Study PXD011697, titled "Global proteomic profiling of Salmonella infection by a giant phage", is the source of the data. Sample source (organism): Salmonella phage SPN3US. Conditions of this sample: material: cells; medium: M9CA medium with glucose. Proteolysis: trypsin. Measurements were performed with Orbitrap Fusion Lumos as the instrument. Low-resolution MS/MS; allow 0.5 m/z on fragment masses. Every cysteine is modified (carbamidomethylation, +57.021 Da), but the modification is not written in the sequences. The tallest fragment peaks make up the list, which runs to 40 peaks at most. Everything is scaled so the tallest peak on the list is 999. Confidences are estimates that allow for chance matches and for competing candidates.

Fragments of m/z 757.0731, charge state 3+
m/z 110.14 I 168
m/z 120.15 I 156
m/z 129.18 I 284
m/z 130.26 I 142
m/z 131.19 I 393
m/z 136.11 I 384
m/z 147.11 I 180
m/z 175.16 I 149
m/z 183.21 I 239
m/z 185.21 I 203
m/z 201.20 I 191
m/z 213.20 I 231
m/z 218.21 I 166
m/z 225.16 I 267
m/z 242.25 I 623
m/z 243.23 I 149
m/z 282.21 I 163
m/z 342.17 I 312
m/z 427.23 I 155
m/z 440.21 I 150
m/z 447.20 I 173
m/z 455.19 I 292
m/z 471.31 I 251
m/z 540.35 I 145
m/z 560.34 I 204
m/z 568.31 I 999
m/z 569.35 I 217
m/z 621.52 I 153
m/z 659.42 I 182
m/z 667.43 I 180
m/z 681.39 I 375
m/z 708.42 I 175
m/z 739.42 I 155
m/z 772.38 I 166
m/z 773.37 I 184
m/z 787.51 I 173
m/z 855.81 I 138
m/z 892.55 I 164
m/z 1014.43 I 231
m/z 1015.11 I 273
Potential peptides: {"IQPDEILVAHDELDLPPGVAK": "90%"}
Mods: none
Chemical formula: C102H165N25O33
Monoisotopic mass: 2268.2002 Da
Cleavages seen: 7 of 20
Residues whose order the peaks leave open: I1-Q2, P3-I6, L7-D14, P17-V19
Assigned peaks: 568.31 -> y6 | 242.25 -> b2 | 681.39 -> y7 | 129.18 -> y1-H2O | 225.16 -> b2-NH3 | 471.31 -> y5 | 1014.43 -> y19++ | 569.35 -> y6 iso1 | 201.20 -> y2-NH3 | 147.11 -> y1 | 787.51 -> y15++ | 110.14 -> immonium H | 218.21 -> y2 | 892.55 -> y9-NH3